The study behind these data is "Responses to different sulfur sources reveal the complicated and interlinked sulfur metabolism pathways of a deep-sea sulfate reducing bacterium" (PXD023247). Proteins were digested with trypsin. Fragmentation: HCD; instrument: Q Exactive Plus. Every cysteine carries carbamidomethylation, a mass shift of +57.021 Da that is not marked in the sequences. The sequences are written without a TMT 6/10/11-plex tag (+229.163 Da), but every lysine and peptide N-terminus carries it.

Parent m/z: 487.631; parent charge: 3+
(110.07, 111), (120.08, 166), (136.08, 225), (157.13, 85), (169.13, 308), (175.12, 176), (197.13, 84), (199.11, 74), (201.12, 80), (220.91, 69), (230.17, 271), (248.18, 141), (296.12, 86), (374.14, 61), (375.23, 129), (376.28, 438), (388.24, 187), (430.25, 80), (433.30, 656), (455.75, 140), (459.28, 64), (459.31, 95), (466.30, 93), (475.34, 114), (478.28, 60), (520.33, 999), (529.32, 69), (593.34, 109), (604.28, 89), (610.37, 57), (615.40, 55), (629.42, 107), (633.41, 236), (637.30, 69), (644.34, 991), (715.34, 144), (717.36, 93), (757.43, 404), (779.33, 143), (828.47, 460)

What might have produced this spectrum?
EAVDIALSGK (confidence 99%)

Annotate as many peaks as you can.
520.33 = y3, 644.34 = b4, 433.30 = y2, 828.47 = b6, 376.28 = y1, 757.43 = b5, 230.17 = whole tag, 633.41 = y4, 201.12 = int(LS), 430.25 = b2, 529.32 = b3, 615.40 = y4-H2O